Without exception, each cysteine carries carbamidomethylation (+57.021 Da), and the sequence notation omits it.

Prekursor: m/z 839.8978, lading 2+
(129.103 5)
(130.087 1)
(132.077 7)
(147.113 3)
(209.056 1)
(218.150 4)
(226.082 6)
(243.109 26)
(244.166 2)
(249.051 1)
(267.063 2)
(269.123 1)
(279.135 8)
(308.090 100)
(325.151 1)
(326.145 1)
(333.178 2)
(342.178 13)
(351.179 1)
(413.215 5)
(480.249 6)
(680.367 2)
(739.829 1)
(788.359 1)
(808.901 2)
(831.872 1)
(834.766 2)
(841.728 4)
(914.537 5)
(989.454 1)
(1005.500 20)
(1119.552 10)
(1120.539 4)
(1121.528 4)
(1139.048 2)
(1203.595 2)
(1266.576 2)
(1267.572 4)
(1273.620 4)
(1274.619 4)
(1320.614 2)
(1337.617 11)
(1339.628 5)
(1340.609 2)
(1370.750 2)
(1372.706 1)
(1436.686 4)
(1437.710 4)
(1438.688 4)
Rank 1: NQVAM(+15.99)NPNNTVFDAK [0.99]
Calculated mass: 1677.7781 Da; Error: +1.8 ppm; Intensity explained: 43%; Cleavages seen: 10 of 14; Source protein: Heat shock 70 kDa protein cognate 4 (8027107, B7PAR6); Protein's organism: Ixodes scapularis; Measured neutral mass: 1677.781 Da
Annotated peaks: 243.11 = b2 | 1005.50 = y9 | 342.18 = b3 | 1337.62 = y12 | 1119.55 = y10 | 480.25 = y4 | 226.08 = b2-NH3 | 129.10 = y1-H2O | 413.22 = b4 | 1274.62 = y12-CH4SO M+1 | 1273.62 = y12-CH4SO | 1436.69 = y13 | 218.15 = y2 | 147.11 = y1 | 680.37 = y6 | 1266.58 = y11 | 333.18 = y3 | 130.09 = y1-NH3 | 326.15 = internal NPN | 325.15 = b3-NH3

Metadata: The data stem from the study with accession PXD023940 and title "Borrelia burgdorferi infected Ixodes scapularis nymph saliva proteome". Experimental condition: organism: Ixodes scapularis; material: saliva. The enzyme used for digestion was trypsin. The measurements were made on Q Exactive.